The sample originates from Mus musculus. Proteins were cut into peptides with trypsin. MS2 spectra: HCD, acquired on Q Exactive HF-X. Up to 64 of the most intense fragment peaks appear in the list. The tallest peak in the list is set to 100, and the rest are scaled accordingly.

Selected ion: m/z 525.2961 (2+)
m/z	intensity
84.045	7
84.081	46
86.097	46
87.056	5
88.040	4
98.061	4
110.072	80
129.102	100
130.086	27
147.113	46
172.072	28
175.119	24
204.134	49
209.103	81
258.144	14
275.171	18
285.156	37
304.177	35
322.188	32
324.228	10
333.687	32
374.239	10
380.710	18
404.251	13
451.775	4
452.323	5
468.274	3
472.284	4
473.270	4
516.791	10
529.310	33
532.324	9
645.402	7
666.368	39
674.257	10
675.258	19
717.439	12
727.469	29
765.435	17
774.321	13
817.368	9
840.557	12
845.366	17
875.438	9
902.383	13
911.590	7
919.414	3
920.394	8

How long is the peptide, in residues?
10 residues in total.

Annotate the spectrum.
y1 = 175.119 | y4 = 472.284 | y5 = 529.310 | y6 = 666.368 | y6^2 = 333.687 | y7 = 765.435 | y9^2 = 468.274 | b2 = 172.072 | b3 = 285.156 | b8-H2O^2 = 380.710 | a1 = 87.056 | internal GVT = 258.144 | immonium L/I = 86.097 | immonium H = 110.072

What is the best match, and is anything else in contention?
  NGLVHGVTPR (prob. 0.99)
Likely co-fragmented peptide: HAIPIIKEK/2 at m/z 524.83, with y1 = 147.113 | b2 = 209.103 | b3 = 322.188 | y3 = 404.251 | b5 = 532.324 | y6 = 727.469 | y7 = 840.557 | y8 = 911.590